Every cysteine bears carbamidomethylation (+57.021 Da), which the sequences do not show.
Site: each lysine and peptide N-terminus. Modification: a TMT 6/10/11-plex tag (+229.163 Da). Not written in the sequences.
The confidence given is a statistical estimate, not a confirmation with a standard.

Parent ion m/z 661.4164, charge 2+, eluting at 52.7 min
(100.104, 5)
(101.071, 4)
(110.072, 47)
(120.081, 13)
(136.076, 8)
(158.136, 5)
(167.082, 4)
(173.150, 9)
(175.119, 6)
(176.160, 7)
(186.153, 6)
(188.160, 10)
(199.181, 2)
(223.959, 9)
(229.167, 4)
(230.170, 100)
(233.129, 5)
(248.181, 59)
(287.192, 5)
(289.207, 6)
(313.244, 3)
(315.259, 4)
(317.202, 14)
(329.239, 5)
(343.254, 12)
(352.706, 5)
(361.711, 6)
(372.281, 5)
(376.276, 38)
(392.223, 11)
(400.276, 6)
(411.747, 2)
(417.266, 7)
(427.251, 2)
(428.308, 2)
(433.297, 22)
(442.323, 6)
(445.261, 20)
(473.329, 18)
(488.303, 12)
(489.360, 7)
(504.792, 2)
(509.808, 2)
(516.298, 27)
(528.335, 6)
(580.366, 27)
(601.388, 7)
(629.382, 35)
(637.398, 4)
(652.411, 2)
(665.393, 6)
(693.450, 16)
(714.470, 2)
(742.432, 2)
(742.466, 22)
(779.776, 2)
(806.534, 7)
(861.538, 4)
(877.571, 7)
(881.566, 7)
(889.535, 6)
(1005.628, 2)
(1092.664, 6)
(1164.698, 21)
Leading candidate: SQALLFGK
How sure: very strong
PTMs: only the fixed ones
Calculated monoisotopic mass: 1320.8171 Da
Explained intensity: 54%
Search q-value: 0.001
Peptide ends: one end was not made by the enzyme
Marked peaks:
| m/z | ion |
|---|---|
| 101.071 | imm(Q) |
| 120.081 | imm(F) |
| 230.170 | intact tag |
| 289.207 | a1 |
| 317.202 | b1 |
| 376.276 | y1 |
| 417.266 | a2 |
| 427.251 | b2-H2O |
| 433.297 | y2 |
| 445.261 | b2 |
| 488.303 | a3 |
| 516.298 | b3 |
| 580.366 | y3 |
| 601.388 | a4 |
| 629.382 | b4 |
| 652.411 | parent-H2O(2+) |
| 693.450 | y4 |
| 714.470 | a5 |
| 742.466 | b5 |
| 806.534 | y5 |
| 861.538 | a6 |
| 877.571 | y6 |
| 889.535 | b6 |
| 1005.628 | y7 |

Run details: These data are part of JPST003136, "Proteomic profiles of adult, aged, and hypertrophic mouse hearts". The sample analysed here came from Mus musculus. Proteolytic enzyme: trypsin. The spectra come from Q Exactive, and fragmentation was by HCD.